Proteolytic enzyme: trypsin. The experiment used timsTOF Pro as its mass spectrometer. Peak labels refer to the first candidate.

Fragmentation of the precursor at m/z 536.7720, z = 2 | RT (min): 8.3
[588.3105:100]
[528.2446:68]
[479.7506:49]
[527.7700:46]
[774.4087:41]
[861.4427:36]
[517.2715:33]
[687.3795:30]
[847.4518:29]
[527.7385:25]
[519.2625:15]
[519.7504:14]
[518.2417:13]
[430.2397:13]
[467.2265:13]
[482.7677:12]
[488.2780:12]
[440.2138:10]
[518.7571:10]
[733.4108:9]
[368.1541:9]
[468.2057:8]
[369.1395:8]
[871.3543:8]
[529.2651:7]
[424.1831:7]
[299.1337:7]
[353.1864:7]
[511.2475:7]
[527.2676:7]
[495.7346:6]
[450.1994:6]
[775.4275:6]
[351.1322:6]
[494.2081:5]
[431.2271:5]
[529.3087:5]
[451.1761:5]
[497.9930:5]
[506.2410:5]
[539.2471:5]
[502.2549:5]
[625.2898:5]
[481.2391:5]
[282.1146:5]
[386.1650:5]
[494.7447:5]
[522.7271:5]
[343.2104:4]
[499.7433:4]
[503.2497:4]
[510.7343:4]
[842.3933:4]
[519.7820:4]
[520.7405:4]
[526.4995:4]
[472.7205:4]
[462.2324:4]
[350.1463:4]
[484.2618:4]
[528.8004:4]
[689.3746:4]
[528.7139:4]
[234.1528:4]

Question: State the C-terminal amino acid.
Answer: R = arginine.

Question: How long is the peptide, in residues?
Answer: A total of 11 residues.

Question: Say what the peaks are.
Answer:
mz,ion
343.2104,y_3
430.2397,y_4
517.2715,y_5
588.3105,y_6
687.3795,y_7
774.4087,y_8
861.4427,y_9
431.2271,y_9^2+
479.7506,y_10^2+
299.1337,b_3
386.1650,b_4
368.1541,b_4-H2O
369.1395,b_4-NH3
467.2265,b_5-H2O
468.2057,b_5-NH3
539.2471,b_6-NH3
625.2898,b_7-H2O
527.7700,p-H2O^2+
529.2651,internal PSSVAS

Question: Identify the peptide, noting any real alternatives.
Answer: NPSSVASSPAR (firm, 99%)

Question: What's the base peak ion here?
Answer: m/z 588.3105 is y_6: the last 6 residues (ASSPAR), charge 1+.

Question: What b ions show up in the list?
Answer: b3 and b4.